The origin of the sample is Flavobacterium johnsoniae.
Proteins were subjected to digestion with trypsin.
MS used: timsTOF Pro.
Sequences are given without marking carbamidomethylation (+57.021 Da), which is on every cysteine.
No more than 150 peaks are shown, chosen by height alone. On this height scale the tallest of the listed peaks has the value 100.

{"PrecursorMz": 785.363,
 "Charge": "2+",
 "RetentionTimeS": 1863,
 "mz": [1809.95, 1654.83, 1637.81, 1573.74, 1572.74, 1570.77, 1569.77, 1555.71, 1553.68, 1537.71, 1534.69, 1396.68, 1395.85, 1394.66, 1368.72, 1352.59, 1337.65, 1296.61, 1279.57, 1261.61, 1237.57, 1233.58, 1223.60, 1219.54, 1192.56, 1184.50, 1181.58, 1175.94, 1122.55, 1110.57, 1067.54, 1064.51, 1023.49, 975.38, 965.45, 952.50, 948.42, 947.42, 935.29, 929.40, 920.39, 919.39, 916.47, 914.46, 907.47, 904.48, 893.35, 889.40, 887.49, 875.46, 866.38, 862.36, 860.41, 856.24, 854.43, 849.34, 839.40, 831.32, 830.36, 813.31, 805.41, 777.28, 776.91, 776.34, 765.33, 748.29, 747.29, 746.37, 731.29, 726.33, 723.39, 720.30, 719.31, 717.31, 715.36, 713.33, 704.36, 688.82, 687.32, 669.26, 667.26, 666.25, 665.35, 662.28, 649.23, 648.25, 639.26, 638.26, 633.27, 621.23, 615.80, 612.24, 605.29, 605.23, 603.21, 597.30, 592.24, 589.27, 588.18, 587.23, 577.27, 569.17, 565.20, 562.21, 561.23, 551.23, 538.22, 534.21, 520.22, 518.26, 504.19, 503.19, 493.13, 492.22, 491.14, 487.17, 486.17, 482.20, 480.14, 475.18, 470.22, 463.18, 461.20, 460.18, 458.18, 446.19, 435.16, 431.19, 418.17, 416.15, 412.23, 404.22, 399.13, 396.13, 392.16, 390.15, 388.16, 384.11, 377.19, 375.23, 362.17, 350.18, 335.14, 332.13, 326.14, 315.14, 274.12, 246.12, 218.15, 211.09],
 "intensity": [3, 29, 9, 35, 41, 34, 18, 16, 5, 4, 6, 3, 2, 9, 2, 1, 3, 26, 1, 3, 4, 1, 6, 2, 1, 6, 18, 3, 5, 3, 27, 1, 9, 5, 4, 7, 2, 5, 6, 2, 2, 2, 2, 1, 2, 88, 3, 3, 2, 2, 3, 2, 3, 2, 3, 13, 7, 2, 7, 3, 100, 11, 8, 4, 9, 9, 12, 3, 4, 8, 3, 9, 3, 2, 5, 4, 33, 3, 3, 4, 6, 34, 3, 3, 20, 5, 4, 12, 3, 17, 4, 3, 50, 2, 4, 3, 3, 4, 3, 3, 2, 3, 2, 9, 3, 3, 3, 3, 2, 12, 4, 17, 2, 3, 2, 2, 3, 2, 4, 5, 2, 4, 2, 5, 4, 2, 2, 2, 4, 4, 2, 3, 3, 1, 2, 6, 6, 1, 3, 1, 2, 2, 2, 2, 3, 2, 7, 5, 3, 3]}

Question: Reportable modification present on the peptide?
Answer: None.

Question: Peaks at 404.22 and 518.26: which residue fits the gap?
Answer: Subtraction gives 114.04, which matches the residue mass of asparagine (N) (114.04).

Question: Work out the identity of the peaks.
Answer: {"218.15": "y2", "404.22": "y4", "518.26": "y5", "605.29": "y6", "704.36": "y7", "805.41": "y8", "904.48": "y9", "1067.54": "y10", "1181.58": "y11", "1296.61": "y12", "274.12": "b2", "503.19": "b4", "666.25": "b5", "765.33": "b6", "866.38": "b7", "965.45": "b8", "1237.57": "b11", "1352.59": "b12", "687.32": "y7-NH3", "1279.57": "y12-NH3", "486.17": "b4-NH3", "648.25": "b5-H2O", "649.23": "b5-NH3", "849.34": "b7-NH3", "947.42": "b8-H2O", "1219.54": "b11-H2O", "246.12": "a2", "638.26": "a5", "776.34": "prec-H2O++", "416.15": "int(WDN)", "504.19": "b4 isotope", "639.26": "a5 isotope", "667.26": "b5 isotope", "948.42": "b8-H2O isotope"}

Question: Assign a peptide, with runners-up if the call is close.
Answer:
#1 SWDNYVTVSNADAK (very strong)

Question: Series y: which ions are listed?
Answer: y2, y4, y5, y6, y7, y8, y9, y10, y11 and y12.

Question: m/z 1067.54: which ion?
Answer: At m/z 1067.54 the ion is y10, which denotes the last 10 residues (YVTVSNADAK), charge 1+.

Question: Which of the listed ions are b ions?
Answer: b2, b4, b5, b6, b7, b8, b11 and b12.